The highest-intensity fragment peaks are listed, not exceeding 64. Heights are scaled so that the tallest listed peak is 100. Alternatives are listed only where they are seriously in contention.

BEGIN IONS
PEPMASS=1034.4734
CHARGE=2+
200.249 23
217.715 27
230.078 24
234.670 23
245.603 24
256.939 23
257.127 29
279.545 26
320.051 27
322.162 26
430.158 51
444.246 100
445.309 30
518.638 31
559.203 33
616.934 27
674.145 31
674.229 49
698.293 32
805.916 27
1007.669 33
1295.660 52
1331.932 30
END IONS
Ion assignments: 230.078: b2, 430.158: b4, 444.246: y4, 559.203: b5, 674.229: b6, 1295.660: y11
Leading candidate: (fo)-NSEAEDVFEFLDSLPEAK
Confidence: tentative, 40%
Other contenders: something unlisted [tentative, 60%]
Observed mass: 2066.932 Da

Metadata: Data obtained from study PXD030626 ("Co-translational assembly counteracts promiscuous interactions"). The material is from Saccharomyces cerevisiae. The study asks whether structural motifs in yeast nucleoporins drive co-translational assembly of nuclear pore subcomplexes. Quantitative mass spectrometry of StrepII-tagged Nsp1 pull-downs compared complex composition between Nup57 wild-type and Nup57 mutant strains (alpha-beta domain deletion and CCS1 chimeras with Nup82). Conditions of this sample: material: affinity pull-down eluate. Protease: trypsin. What were the spectra measured on? Orbitrap Fusion Lumos. Multiply charged fragments may be listed at their singly charged m/z, since the data were charge-deconvoluted.